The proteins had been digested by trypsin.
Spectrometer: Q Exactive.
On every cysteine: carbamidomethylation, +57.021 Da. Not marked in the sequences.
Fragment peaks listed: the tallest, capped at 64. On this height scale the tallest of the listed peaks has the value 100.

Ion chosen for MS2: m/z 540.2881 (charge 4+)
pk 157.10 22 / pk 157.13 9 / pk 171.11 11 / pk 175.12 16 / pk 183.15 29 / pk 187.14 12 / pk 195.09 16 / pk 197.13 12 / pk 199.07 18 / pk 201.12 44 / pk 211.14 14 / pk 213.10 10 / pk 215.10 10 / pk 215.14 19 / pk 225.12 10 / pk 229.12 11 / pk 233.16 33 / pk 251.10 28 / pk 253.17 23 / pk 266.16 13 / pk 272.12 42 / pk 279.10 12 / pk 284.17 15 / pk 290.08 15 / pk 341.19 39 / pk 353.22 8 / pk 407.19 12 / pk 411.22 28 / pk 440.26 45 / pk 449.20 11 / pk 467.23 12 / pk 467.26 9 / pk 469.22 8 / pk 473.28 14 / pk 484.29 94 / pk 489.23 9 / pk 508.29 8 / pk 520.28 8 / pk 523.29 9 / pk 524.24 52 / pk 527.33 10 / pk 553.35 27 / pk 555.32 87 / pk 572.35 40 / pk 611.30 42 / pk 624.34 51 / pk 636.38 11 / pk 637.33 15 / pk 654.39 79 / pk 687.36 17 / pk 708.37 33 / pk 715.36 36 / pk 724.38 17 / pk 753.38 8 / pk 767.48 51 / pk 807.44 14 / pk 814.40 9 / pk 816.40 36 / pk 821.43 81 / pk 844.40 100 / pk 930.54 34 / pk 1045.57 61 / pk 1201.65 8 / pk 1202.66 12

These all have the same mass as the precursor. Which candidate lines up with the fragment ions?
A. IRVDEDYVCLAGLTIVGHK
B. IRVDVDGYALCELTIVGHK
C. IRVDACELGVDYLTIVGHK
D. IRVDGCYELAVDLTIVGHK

Option C. b and y ion matches: 7 for A, 7 for B, 14 for C and 7 for D.

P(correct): 0.99
Ion assignments: internal-GV at 157.10, internal-LG at 171.11, internal-LT-CO at 187.14, internal-GH at 195.09, internal-LT-H2O at 197.13, internal-VD at 215.10, internal-LT at 215.14, internal-DY-CO at 251.10, b2-NH3 at 253.17, y2-H2O at 266.16, internal-GVD at 272.12, internal-DY at 279.10, y2 at 284.17, internal-CE at 290.08, y3 at 341.19, y4 at 440.26, b4-NH3 at 467.26, b4 at 484.29, y9^2 at 523.29, a5 at 527.33, y5 at 553.35, b5 at 555.32, y6-H2O at 636.38, y6 at 654.39, a6 at 687.36, b6 at 715.36, y7 at 767.48, a7 at 816.40, b7 at 844.40, y8 at 930.54, y9 at 1045.57, y11 at 1201.65, y11 isotope at 1202.66